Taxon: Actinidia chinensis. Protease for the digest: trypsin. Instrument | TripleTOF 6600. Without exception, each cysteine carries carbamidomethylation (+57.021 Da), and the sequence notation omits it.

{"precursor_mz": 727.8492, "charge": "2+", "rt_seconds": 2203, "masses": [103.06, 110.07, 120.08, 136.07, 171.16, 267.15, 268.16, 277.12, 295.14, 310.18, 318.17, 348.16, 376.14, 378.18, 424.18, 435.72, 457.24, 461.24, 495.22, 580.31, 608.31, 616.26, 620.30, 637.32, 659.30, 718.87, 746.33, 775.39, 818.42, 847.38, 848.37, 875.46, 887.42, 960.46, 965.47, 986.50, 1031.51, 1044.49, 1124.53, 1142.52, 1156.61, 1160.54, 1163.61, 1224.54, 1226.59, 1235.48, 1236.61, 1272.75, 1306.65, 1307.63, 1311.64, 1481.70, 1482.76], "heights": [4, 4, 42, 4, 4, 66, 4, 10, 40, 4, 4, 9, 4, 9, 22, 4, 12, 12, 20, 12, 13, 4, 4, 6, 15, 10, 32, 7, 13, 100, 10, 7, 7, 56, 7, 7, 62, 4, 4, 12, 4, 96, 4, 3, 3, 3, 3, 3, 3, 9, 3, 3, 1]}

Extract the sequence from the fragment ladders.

Precursor neutral mass is 1453.684 Da (m/z 727.8492, charge state 2+).

For the y series, read from the C-terminus and start from water plus a proton (19.018):
y2 310.18: +291.16 = a gap that fits K + Y (order open)
y3 457.24: +147.06 = F
y5 659.30: +202.06 = a gap that fits A + M, or D + S (order open)
y6 746.33: +87.03 = S
y7 847.38: +101.05 = T
y8 960.46: +113.08 = L/I
y9 1031.51: +71.05 = A
y10 1160.54: +129.03 = E
Intact peptide (MH+) less the final y ion: 294.15 = tentatively F + F

b-ion ladder, read starting at the N-terminus, from a single proton (1.007):
b2 295.14: +294.13 = tentatively F + F
b3 424.18: +129.04 = E
b4 495.22: +71.04 = A
b5 608.31: +113.09 = L/I

Reading, N- to C-terminus: {294.13}EALTS{202.06}F{291.16} (unresolved stretches are given as masses). I and L are not distinguished.

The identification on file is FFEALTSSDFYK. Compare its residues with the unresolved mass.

294.13 Da is FF, whose residues add up to 294.137.
202.06 Da is SD, whose residues add up to 202.059.
291.16 Da is YK, whose residues add up to 291.158.
The whole peptide comes to 1453.677 Da, against 1453.684 measured.

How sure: 0.99
Ion assignments: imm. F (120.08) | imm. Y (136.07) | a2 (267.15) | b2 (295.14) | y2 (310.18) | b3 (424.18) | y3 (457.24) | internal-FEAL (461.24) | b4 (495.22) | a5 (580.31) | b5 (608.31) | y5 (659.30) | y6 (746.33) | y7 (847.38) | y8 (960.46) | y9 (1031.51) | y10-H2O (1142.52) | y10 (1160.54) | y11 (1307.63)